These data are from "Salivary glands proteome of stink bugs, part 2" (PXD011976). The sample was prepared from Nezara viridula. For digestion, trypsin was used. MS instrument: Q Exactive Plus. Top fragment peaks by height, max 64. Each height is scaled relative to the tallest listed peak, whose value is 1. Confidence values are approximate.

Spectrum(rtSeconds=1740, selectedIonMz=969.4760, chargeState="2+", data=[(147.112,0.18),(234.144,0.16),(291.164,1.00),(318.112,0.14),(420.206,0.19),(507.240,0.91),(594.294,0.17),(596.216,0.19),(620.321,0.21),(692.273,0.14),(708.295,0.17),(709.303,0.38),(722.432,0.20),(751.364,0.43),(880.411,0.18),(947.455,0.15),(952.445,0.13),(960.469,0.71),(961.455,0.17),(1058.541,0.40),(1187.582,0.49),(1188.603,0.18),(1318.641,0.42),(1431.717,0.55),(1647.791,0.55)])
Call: LREETNTTIEMLSEGSK (secure, 99%)
Mods: none | Calculated mass: 1936.9412 Da | Error: -1.9 ppm | Share of listed intensity explained: 78% | Backbone bonds with an ion: 8 of 16 | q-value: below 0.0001 | Neutral mass: 1936.937 Da
Fragment matches: y1 (147.112), y2 (234.144), y3 (291.164), y4 (420.206), y5 (507.240), b10++ (594.294), y6 (620.321), y7 (751.364), y8 (880.411), precursor-H2O++ (960.469), b9 (1058.541), b10 (1187.582), b11 (1318.641), b12 (1431.717), b14 (1647.791)